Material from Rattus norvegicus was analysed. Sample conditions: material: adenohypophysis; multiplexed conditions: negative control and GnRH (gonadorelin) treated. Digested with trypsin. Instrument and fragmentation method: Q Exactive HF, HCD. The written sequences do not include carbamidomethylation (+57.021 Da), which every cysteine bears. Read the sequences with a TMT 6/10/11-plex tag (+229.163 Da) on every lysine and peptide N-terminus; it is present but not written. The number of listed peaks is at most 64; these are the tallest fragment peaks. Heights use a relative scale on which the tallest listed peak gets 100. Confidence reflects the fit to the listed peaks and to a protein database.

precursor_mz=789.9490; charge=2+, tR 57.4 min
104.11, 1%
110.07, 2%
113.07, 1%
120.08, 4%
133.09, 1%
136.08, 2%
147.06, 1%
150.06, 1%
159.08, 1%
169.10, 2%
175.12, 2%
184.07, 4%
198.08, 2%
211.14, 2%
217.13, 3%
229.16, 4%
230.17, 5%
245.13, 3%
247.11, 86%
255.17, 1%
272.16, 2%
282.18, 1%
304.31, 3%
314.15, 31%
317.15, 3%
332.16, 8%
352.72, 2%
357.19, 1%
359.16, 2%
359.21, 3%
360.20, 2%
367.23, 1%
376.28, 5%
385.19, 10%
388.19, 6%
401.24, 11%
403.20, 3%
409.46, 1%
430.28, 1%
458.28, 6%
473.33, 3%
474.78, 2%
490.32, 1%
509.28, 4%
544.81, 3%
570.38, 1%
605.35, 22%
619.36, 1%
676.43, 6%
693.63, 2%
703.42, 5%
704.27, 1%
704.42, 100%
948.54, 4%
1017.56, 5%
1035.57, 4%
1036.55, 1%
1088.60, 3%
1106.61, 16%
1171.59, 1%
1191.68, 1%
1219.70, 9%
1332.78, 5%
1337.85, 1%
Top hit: EVFVPFSALLPM
Assignment confidence: 99%
Modifications: only the fixed ones; Formula: C74[13C]4H120N13[15N]O18S; Monoisotopic mass: 1577.8730 Da; Matched intensity: 75%; Backbone bonds with an ion: 10 of 11; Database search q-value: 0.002; Residues the ladder does not order: P5-F6
Peak identities: immonium F at 120.08, y1 at 150.06, SA internal at 159.08, LP internal at 211.14, PF-CO internal at 217.13, cleaved tag at 230.17, PF internal at 245.13, y2 at 247.11, PFS-H2O internal at 314.15, PFS internal at 332.16, b1 at 359.21, y3 at 360.20, PFSA internal at 403.20, a2 at 430.28, b2 at 458.28, b3 at 605.35, b4 at 704.42, b6 at 948.54, b7-H2O at 1017.56, b7 at 1035.57, b8-H2O at 1088.60, b8 at 1106.61, b9 at 1219.70, b10 at 1332.78